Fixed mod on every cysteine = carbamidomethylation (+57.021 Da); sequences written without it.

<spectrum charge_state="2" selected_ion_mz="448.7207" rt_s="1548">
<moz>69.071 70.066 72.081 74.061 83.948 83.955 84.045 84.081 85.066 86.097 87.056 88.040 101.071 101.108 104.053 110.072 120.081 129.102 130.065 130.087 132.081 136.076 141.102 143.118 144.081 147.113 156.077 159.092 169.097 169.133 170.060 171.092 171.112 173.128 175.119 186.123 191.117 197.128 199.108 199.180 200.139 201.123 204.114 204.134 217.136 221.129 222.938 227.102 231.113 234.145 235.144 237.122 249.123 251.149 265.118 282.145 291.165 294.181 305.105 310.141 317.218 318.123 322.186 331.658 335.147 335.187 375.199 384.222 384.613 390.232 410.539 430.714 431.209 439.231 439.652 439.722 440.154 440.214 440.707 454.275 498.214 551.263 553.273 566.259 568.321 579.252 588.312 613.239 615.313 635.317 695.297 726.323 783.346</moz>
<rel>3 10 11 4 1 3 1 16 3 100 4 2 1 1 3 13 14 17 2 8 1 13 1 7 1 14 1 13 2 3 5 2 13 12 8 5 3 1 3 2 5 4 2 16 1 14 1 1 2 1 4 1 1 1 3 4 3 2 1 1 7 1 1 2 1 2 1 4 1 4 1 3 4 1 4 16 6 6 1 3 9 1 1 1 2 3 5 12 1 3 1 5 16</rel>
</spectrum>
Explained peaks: 175.119: y1; 335.147: y2; 498.214: y3; 613.239: y4; 726.323: y5; 783.346: y6; 171.112: b2; 318.123: y2-NH3; 143.118: a2; 86.097: immonium L/I; 88.040: immonium D; 136.076: immonium Y
Top hit: IGLDYCR
How sure: high, 99%
Alternative assignments: none
PTMs: only the fixed ones
Molecular formula: C38H61N11O12S
Monoisotopic mass: 895.4222 Da
Error: +5.2 ppm
Intensity explained: 35%
Backbone bonds with an ion: 6 of 6
Species: Psylliodes chrysocephalus
Order not shown by the fragments: none

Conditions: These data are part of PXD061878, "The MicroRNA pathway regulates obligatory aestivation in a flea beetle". The sample analysed here came from Psylliodes chrysocephalus. Digestion enzyme: trypsin. Note that the data were acquired on Q Exactive with HCD fragmentation.